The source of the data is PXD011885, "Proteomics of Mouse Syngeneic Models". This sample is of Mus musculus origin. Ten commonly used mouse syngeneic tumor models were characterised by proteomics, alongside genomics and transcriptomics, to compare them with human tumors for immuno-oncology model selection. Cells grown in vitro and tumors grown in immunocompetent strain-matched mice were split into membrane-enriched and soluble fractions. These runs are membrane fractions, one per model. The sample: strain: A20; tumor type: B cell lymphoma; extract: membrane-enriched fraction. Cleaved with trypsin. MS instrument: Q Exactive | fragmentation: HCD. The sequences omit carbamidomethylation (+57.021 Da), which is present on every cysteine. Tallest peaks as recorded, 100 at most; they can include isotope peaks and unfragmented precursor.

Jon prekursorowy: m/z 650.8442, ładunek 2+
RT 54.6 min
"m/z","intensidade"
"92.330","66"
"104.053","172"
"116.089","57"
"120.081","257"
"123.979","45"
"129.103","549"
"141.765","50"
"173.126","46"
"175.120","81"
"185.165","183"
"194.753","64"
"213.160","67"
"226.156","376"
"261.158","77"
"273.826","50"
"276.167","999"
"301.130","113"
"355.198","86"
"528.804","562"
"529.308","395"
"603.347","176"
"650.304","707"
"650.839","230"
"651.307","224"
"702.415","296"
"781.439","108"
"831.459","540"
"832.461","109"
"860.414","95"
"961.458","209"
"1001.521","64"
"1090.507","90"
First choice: EDPKEVLVDTR (near certain)
Modifications: none
Theoretical neutral mass: 1299.6670 Da
Protein match: Proliferation marker protein Ki-67 (Mki67, E9PVX6)
Protein positions: 2910-2920
Neutral mass: 1299.674 Da
Annotation:
m/z 276.167: y2
m/z 528.804: y9++
m/z 831.459: y7
m/z 529.308: y9++ M+1
m/z 226.156: internal-PK
m/z 702.415: y6
m/z 650.839: parent++
m/z 185.165: internal-VL-CO
m/z 603.347: y5
m/z 832.461: y7 M+1
m/z 355.198: internal-PKE
m/z 175.120: y1
m/z 213.160: internal-VL